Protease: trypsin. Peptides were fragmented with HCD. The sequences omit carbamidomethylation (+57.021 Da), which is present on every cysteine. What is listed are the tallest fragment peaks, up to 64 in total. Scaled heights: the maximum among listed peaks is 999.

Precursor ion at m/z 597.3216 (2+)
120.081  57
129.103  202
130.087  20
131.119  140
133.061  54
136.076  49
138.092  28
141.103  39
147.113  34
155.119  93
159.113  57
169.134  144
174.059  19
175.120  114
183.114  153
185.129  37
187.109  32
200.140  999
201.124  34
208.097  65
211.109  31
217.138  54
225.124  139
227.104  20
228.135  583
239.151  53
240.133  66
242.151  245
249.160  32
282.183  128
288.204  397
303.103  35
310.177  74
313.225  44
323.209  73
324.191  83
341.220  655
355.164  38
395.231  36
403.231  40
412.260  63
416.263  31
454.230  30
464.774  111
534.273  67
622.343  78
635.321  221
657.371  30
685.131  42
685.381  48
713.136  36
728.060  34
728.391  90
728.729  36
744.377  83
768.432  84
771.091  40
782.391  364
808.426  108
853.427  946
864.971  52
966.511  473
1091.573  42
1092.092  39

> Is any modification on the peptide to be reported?
No, none to report.

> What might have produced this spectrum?
* NLIAFTMDLR [very high, 99%]

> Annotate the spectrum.
- 175.120: y1
- 288.204: y2
- 403.231: y3
- 534.273: y4
- 635.321: y5
- 782.391: y6
- 853.427: y7
- 966.511: y8
- 228.135: b2
- 341.220: b3
- 412.260: b4
- 211.109: b2-NH3
- 323.209: b3-H2O
- 324.191: b3-NH3
- 395.231: b4-NH3
- 200.140: a2
- 313.225: a3
- 185.129: int(IA)
- 120.081: F immonium

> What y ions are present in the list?
y1, y2, y3, y4, y5, y6, y7 and y8.

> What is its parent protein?
Mediator of RNA polymerase II transcription subunit 16 (MED16, Q9Y2X0), residues 43 to 52.

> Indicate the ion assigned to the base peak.
The ion at m/z 200.140 is a2, corresponding to the first 2 residues (NL), charge 1+, minus CO.